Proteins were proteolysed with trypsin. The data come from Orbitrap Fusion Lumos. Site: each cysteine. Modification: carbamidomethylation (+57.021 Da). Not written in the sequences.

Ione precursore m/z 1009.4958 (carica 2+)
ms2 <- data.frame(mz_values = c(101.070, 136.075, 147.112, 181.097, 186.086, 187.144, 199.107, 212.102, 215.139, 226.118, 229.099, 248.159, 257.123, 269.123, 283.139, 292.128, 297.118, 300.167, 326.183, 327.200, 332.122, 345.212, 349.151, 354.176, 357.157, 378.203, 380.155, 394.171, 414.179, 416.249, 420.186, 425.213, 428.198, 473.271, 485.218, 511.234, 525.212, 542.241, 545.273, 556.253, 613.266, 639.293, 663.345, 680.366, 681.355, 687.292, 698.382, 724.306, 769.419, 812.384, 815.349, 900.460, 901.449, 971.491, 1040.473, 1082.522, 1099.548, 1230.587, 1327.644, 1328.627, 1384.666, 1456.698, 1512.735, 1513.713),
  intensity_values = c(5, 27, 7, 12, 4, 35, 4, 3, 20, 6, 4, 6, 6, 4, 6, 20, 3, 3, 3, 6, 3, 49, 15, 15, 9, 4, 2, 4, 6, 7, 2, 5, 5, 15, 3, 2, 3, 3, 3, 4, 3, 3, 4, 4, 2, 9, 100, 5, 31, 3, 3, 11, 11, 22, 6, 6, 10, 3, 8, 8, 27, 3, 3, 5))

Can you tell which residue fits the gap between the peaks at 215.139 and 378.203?
The spacing of 163.064 matches tyrosine (Y), whose residue mass is 163.063.

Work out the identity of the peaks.
* 147.112 = y1 +K
* 248.159 = y2 +T
* 345.212 = y3 +P
* 416.249 = y4 +A
* 473.271 = y5 +G
* 698.382 = y7 +PQ
* 769.419 = y8 +A
* 900.460 = y9 +M
* 971.491 = y10 +A
* 1099.548 = y11 +Q
* 1230.587 = y12 +M
* 1327.644 = y13 +P
* 1384.666 = y14 +G
* 1512.735 = y16 +GA
* 215.139 = b2 +TI
* 378.203 = b3 +Y
* 327.200 = y3-18
* 680.366 = y7-18
* 681.355 = y7-17
* 1082.522 = y11-17
* 812.384 = y17-17^2
* 545.273 = b5-18
* 187.144 = a2
* 181.097 = internal PT-18
* 186.086 = internal QG
* 199.107 = internal PT
* 226.118 = internal PQ
* 229.099 = internal PM
* 257.123 = internal QGA
* 283.139 = internal PQG
* 292.128 = internal YQ
* 349.151 = internal YQG
* 354.176 = internal APQG
* 357.157 = internal PMQ
* 414.179 = internal GPMQ
* 420.186 = internal YQGA
* 428.198 = internal PMQA
* 101.070 = immonium Q
* 136.075 = immonium Y

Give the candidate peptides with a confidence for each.
TIYQGAGPMQAMAPQGAPTK
Estimated confidence: secure, 99%